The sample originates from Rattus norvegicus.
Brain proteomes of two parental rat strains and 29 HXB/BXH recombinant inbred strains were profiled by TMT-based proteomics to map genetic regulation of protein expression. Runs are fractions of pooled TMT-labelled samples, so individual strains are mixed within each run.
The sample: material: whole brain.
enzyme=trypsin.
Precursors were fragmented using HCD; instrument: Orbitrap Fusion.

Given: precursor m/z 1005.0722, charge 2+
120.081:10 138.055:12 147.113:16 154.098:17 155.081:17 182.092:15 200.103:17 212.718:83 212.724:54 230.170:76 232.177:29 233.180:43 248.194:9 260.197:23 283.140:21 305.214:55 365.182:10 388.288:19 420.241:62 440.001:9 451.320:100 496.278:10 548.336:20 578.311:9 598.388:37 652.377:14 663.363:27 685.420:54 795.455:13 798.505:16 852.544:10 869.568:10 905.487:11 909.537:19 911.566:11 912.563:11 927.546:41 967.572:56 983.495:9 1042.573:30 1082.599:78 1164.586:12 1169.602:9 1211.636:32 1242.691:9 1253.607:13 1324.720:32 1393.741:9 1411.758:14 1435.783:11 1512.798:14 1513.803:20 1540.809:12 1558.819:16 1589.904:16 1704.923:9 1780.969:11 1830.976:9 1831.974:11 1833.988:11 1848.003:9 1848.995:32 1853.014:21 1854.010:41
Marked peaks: 120.081 (F immonium), 305.214 (intact tag), 420.241 (b1), 451.320 (y1), 548.336 (internal K[TMTpro]D), 598.388 (y2), 663.363 (internal K[TMTpro]DD), 685.420 (y3), 795.455 (y8^2+), 798.505 (y4), 852.544 (b2), 909.537 (y5-H2O), 927.546 (y5), 967.572 (b3), 1042.573 (y6), 1082.599 (b4), 1211.636 (b5), 1324.720 (b6), 1393.741 (b7-H2O), 1411.758 (b7), 1540.809 (b8-H2O), 1558.819 (b8), 1589.904 (y8)
What it could be:
- [TMTpro]-DK[TMTpro]DDELSFK[TMTpro]	confident, 99%
Mods: a TMTpro tag on the N-terminus, a TMTpro tag on K2 and a TMTpro tag on K9
Calculated mass: 2008.1299 Da
Mass error: -0.0 ppm
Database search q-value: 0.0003
Measured neutral mass: 2008.130 Da
Residues whose order the peaks leave open: none